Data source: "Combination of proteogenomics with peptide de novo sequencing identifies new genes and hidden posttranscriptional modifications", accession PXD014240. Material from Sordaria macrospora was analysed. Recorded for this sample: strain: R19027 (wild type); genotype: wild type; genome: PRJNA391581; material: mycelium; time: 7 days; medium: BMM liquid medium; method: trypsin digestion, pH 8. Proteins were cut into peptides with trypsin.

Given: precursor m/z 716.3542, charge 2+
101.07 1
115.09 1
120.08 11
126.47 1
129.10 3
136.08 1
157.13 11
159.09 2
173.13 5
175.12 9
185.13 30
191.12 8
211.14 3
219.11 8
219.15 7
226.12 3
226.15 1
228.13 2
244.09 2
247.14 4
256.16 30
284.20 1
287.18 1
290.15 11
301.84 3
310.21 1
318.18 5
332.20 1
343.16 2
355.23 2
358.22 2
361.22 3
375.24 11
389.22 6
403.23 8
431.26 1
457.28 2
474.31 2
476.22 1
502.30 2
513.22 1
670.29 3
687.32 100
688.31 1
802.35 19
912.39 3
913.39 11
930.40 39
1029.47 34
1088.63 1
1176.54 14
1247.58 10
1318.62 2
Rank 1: LAAFVQDPNWDR
Est. probability: 0.99
Next best: none in contention
Chemical formula: C65H94N18O19; Error: -0.3 ppm; Intensity explained: 91%; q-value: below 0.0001; Organism: Sordaria macrospora; Order taken from the database: P8-N9
Interpreted peaks: 101.07 Q immonium; 120.08 F immonium; 157.13 a2; 159.09 W immonium; 175.12 y1; 185.13 b2; 191.12 int(AF-CO); 219.11 int(AF); 219.15 int(FV-CO); 228.13 int(VQ); 244.09 int(QD); 247.14 int(FV); 256.16 b3; 290.15 y2; 318.18 int(AFV); 343.16 int(VQD); 375.24 a4; 389.22 int(AAFV); 403.23 b4; 474.31 a5; 476.22 y3; 502.30 b5; 670.29 y5-NH3; 687.32 y5; 802.35 y6; 912.39 y7-H2O; 913.39 y7-NH3; 930.40 y7; 1029.47 y8; 1176.54 y9; 1247.58 y10; 1318.62 y11